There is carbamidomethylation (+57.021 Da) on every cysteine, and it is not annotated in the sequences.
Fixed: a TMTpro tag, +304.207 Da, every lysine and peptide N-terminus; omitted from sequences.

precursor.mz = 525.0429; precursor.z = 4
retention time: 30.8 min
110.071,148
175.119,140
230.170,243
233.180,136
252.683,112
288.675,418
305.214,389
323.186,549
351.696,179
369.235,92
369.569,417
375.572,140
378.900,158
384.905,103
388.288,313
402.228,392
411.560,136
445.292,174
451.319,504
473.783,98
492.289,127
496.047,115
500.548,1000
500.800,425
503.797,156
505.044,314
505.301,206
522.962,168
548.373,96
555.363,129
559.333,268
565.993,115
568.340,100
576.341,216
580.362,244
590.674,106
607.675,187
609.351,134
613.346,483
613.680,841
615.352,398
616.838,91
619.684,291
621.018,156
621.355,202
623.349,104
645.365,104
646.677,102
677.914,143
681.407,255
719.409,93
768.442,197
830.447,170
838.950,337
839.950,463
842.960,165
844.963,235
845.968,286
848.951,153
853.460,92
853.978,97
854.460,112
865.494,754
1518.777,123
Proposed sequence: RDS(+79.97)GKPSTEK (high)
Mods: phosphorylation on S3
Theoretical neutral mass: 2096.1449 Da
Bond coverage: 7 of 9
Taxon: Homo sapiens
Order not fixed by the main ion series: R1-D2, G4-K5
Peak assignments:
500.55,parent-H3PO4++++
865.49,y5
323.19,b3-H3PO4++
451.32,y1
500.80,parent-H3PO4++++ isotope
288.68,b2++
305.21,tag ion
681.41,y3
580.36,y2
576.34,b2
768.44,y4
351.70,b4-H3PO4++
677.91,y7++
411.56,b5+++
645.37,b3-H3PO4
616.84,b5++

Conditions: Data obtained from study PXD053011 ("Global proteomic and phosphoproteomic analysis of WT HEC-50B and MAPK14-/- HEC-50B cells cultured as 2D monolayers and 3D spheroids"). Organism of origin: Homo sapiens. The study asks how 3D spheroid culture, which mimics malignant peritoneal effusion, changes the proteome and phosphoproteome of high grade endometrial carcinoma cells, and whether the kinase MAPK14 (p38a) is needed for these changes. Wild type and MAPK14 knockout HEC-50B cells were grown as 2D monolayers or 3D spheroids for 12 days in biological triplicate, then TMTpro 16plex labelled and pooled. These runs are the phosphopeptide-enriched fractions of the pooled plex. Experimental condition: strain: HEC-50B; material: cells; time: 12 days culture; extract: phosphopeptides (Fe-NTA enrichment); mixed conditions: wild type and MAPK14 knockout, 2D monolayer and 3D spheroid; fraction: 1. Cleaved with trypsin. Fragmentation: HCD; instrument: Orbitrap Exploris 480.